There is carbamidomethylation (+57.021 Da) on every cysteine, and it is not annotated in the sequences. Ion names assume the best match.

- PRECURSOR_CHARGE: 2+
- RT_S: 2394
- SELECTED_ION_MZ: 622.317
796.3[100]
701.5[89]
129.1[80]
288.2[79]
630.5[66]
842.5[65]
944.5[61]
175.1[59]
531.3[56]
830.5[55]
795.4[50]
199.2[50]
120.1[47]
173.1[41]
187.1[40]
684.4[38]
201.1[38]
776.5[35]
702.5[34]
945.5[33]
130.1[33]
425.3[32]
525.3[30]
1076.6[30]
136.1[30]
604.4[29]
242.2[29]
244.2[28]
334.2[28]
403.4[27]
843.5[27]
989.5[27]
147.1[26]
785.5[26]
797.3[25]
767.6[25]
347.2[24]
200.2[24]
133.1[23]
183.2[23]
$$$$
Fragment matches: 175.1 = y(1), 288.2 = y(2), 403.4 = y(3), 531.3 = y(4), 630.5 = y(5), 701.5 = y(6), 830.5 = y(7), 944.5 = y(8), 187.1 = b(2), 525.3 = b(5)-H2O, 702.5 = y(6) isotope, 945.5 = y(8) isotope
Interpretation: EGLNEAVQDLR
Conf.: very strong, 99%
Modifications: none
Theoretical neutral mass: 1242.6204 Da
Bonds covered: 9 of 10
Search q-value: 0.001
Measured neutral mass: 1242.619 Da
Residues the ladder does not order: E1-G2

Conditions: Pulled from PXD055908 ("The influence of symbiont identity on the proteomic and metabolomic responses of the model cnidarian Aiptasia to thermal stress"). Source organism: Exaiptasia diaphana. Digested with trypsin. Fragment spectra were generated by HCD and measured on Orbitrap Fusion Lumos. Fragment tolerance: 0.5 m/z.